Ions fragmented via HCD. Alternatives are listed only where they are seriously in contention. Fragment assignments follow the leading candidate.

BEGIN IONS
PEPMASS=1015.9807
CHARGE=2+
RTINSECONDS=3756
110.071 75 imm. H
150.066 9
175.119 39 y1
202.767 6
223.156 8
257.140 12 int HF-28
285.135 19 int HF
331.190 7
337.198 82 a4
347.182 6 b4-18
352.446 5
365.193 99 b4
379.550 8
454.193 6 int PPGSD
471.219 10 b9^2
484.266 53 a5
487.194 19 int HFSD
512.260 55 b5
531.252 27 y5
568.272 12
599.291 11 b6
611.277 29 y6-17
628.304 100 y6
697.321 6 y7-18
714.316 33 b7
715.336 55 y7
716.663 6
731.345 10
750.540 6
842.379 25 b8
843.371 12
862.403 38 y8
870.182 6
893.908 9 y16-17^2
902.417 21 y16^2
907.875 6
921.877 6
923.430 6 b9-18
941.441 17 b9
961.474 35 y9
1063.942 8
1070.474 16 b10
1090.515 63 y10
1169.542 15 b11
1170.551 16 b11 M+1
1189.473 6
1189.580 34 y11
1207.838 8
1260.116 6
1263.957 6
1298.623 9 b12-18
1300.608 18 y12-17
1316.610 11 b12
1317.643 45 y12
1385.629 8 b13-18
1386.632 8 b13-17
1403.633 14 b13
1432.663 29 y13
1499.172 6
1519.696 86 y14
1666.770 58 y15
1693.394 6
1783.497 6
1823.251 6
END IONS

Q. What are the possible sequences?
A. GGLHFSDQVEVFSPPGSDR
Confidence: 99%